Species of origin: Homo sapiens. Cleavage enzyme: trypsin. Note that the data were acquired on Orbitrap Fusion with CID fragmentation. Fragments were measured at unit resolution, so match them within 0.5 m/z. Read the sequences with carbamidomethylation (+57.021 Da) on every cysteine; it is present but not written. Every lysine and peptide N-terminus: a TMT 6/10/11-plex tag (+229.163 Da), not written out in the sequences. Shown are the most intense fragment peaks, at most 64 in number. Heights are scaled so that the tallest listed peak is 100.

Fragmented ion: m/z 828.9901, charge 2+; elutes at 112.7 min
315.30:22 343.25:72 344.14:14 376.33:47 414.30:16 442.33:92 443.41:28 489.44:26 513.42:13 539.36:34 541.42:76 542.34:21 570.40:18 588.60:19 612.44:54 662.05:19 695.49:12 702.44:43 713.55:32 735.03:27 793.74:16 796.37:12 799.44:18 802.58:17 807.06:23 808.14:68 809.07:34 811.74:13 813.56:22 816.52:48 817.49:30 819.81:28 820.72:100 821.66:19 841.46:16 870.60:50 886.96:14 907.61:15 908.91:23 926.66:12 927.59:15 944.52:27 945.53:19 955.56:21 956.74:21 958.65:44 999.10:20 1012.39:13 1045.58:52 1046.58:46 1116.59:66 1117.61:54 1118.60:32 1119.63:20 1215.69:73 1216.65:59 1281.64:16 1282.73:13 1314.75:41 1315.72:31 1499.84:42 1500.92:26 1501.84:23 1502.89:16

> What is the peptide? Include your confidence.
LVVATQNYYK [secure]

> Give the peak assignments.
376.33 = y1+ | 539.36 = y2+ | 702.44 = y3+ | 816.52 = y4+ | 944.52 = y5+ | 1045.58 = y6+ | 1116.59 = y7+ | 1215.69 = y8+ | 1314.75 = y9+ | 343.25 = b1+ | 442.33 = b2+ | 541.42 = b3+ | 612.44 = b4+ | 713.55 = b5+ | 841.46 = b6+ | 955.56 = b7+ | 1281.64 = b9+ | 799.44 = y4-NH3+ | 695.49 = b5-H2O+ | 315.30 = a1+ | 414.30 = a2+ | 513.42 = a3+ | 813.56 = a6+ | 927.59 = a7+ or y5-NH3+ | 443.41 = b2+ 13C | 542.34 = b3+ 13C | 817.49 = y4+ 13C | 945.53 = y5+ 13C | 1117.61 = y7+ 13C | 1216.65 = y8+ 13C | 1282.73 = b9+ 13C | 1315.72 = y9+ 13C

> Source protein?
AP-4 complex accessory subunit RUSC2 (RUSC2, Q8N2Y8), residues 389 to 398.

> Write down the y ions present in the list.
y1, y2, y3, y4, y5, y6, y7, y8 and y9.